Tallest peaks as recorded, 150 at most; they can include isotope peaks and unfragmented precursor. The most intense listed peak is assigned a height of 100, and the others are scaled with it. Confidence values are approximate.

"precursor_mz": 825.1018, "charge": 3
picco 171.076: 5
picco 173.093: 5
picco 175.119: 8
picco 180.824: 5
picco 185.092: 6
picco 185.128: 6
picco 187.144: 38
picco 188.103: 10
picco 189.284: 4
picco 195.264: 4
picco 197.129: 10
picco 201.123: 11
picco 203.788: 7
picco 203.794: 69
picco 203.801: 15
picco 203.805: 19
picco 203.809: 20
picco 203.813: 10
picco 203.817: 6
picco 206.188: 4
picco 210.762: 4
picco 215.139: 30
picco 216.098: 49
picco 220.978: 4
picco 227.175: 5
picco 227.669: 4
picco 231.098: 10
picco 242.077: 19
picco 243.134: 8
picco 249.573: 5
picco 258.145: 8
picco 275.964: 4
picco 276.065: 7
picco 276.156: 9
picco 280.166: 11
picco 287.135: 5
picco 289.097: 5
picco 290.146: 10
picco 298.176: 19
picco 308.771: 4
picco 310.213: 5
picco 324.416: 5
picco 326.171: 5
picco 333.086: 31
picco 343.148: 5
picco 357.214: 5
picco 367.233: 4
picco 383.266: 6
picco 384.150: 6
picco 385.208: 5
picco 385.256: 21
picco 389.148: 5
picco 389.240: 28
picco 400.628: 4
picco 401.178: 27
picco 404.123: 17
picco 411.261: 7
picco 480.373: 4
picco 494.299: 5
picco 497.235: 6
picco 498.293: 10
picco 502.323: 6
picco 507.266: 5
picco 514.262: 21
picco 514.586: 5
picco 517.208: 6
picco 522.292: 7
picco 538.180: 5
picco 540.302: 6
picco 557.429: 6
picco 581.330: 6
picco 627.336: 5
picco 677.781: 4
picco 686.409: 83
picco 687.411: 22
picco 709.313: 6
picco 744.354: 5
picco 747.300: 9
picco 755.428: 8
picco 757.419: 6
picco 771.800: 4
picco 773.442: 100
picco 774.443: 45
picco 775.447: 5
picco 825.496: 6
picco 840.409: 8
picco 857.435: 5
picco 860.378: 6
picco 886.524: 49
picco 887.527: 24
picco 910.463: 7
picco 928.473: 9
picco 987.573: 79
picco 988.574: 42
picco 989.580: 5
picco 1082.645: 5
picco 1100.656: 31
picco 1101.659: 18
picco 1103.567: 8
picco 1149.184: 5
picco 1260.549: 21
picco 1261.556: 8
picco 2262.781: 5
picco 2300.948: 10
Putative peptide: NTGQITELAGC[Carbamidomethyl]DLLTISPSLLEK (confidence 99%)
Elemental formula: C106H181N27O38S; Monoisotopic mass: 2472.2782 Da; Precursor mass error: +2.2 ppm; Matched intensity: 70%; Bond coverage: 15 of 22; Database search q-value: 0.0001; Measured neutral mass: 2472.284 Da; Residues whose order the peaks leave open: N1-T2, G3-Q4, T6-E7, G10-D12, P18-S19, E22-K23
Peak labels:
mz,ion
276.156,y2
389.240,y3
502.323,y4
686.409,y6
773.442,y7
886.524,y8
987.573,y9
1100.656,y10
216.098,b2
401.178,b4
514.262,b5
744.354,b7
857.435,b8
928.473,b9
1260.549,b12
258.145,y2-H2O
755.428,y7-H2O
1082.645,y10-H2O
384.150,b4-NH3
497.235,b5-NH3
840.409,b8-NH3
910.463,b9-H2O
188.103,a2
185.092,SP internal
185.128,LA internal
187.144,IT-CO internal
197.129,IT-H2O internal
201.123,IS internal
215.139,IT internal
227.175,LL internal
231.098,TE internal
243.134,EL internal
276.065,C[Carbamidomethyl]D internal
280.166,ISP-H2O internal
287.135,TGQ internal
289.097,AGC[Carbamidomethyl] internal
298.176,ISP internal
333.086,GC[Carbamidomethyl]D internal
385.208,ISPS internal
389.148,C[Carbamidomethyl]DL internal
404.123,AGC[Carbamidomethyl]D internal
411.261,PSLL internal
540.302,PSLLE internal
687.411,y6 iso1
774.443,y7 iso1
775.447,y7 iso2
887.527,y8 iso1
988.574,y9 iso1
989.580,y9 iso2
1101.659,y10 iso1
1261.556,b12 iso1

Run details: The digesting enzyme was trypsin. MS instrument: Q Exactive.